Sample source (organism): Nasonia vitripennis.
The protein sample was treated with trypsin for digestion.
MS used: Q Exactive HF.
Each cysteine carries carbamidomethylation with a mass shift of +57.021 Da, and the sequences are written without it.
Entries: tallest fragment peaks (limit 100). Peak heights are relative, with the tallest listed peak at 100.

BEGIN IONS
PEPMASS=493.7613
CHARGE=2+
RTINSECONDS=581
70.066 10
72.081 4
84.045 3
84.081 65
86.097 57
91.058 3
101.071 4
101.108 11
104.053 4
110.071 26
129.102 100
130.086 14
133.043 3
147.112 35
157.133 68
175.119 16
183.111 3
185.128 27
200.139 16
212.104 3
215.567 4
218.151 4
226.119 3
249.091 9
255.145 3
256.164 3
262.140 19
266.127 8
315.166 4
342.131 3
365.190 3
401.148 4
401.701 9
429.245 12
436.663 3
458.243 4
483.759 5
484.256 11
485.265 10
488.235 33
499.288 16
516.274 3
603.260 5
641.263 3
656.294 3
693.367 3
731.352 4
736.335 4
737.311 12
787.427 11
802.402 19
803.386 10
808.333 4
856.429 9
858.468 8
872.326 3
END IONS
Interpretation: AIAKDPEDK
Confidence: 99%
Mods: none
Calculated mass: 985.5080 Da
Intensity explained: 69%
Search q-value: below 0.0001
From protein: NADH-cytochrome b5 reductase (100116753, A0A7M7GBZ2)
Residues: 207-215
Precursor neutral mass: 985.508 Da
Order taken from the database: P6-E7
Peak assignments: 129.102 -> y1-H2O, 157.133 -> a2, 84.081 -> Imm-K-NH3, 86.097 -> Imm-L/I, 147.112 -> y1, 488.235 -> y4, 185.128 -> b2, 802.402 -> y7, 262.140 -> y2, 499.288 -> b5, 130.086 -> y1-NH3, 101.108 -> Imm-K, 70.066 -> Imm-P, 401.701 -> y7++, 603.260 -> y5, 731.352 -> y6, 458.243 -> y8++, 315.166 -> int AKD, 84.045 -> Imm-E-H2O, 256.164 -> b3, 342.131 -> int DPE
Looks chimeric with: KASALSPNAK [z=2] - 200.139 -> b2, 218.151 -> y2, 429.245 -> y4, 516.274 -> y5, 787.427 -> y8, 858.468 -> y9